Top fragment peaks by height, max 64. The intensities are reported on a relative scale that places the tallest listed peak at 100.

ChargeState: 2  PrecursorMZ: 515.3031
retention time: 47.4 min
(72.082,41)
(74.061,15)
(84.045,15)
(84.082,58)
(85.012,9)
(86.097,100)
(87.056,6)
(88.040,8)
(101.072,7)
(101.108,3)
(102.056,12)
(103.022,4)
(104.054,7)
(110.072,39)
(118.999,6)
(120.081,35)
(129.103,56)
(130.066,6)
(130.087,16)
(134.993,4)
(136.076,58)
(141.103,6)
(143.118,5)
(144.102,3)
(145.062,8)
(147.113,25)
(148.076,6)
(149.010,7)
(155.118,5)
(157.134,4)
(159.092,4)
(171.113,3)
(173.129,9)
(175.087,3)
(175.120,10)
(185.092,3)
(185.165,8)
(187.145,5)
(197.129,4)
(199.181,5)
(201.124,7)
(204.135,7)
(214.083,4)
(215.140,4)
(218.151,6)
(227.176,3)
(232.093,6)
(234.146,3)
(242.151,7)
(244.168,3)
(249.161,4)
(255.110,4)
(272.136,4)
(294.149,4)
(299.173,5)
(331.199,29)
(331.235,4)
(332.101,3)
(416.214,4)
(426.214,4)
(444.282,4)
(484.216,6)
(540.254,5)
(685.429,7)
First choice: SGSILQIPSK
Est. probability: 0.99
Theoretical neutral mass: 1028.5866 Da; Precursor error: +4.9 ppm; Matched intensity: 45%; Bond coverage: 7 of 9; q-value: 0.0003; Protein match: Cupin domain protein (KsCSTR_00720, Q1PV69); Taxon: Kuenenia stuttgartiensis; Neutral mass: 1028.592 Da; Order taken from the database: S1-G2, L5-Q6
Peak labels: 84.045: imm. Q-NH3; 84.082: imm. K-NH3; 86.097: imm. L/I; 101.072: imm. Q; 101.108: imm. K; 129.103: y1-H2O; 130.087: y1-NH3; 145.062: b2; 147.113: y1; 214.083: b3-H2O; 232.093: b3; 234.146: y2; 331.199: y3; 444.282: y4; 685.429: y6

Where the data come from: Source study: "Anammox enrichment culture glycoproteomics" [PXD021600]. The study's record names Candidatus Kuenenia stuttgartensis and Candidatus Brocadia sapporoensis. Recorded for this sample: material: enrichment culture biomass. enzyme=trypsin. The instrument was Q Exactive, and the fragmentation method was HCD.